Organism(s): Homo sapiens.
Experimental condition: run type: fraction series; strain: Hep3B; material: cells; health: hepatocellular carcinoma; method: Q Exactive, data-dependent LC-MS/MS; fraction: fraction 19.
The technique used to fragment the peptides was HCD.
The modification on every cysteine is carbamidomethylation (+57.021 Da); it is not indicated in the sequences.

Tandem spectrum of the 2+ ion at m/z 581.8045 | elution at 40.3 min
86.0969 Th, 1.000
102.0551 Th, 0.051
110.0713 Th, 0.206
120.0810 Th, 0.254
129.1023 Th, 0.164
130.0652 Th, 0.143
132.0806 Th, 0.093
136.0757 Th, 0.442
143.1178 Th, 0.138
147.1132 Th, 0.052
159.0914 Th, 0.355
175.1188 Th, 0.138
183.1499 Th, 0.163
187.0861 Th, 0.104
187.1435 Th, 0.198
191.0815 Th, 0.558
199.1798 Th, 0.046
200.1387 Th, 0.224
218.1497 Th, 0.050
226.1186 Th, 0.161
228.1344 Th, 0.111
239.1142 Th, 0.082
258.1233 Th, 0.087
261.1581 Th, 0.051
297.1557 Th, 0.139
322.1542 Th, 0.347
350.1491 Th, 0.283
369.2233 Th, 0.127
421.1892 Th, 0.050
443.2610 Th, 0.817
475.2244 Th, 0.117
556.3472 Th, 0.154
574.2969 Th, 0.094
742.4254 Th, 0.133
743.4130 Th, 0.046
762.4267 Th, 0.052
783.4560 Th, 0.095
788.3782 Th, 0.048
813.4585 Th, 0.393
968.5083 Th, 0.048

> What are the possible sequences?
YWAWLPQAK
Probability correct: 99%
Runners-up: none close

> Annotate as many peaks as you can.
imm L/I 86.0969 | y1-H2O 129.1023 | imm Y 136.0757 | y1 147.1132 | imm W 159.0914 | y2-H2O 200.1387 | y2 218.1497 | PQ internal 226.1186 | WA internal 258.1233 | PQA internal 297.1557 | a2 322.1542 | b2 350.1491 | b3 421.1892 | y4 443.2610 | y5 556.3472 | y6 742.4254 | y7 813.4585

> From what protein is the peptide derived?
Phosphatidylinositol 4-kinase type 2-alpha (PI4K2A, Q9BTU6), residues 365 to 373.

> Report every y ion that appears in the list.
y1, y2, y4, y5, y6 and y7.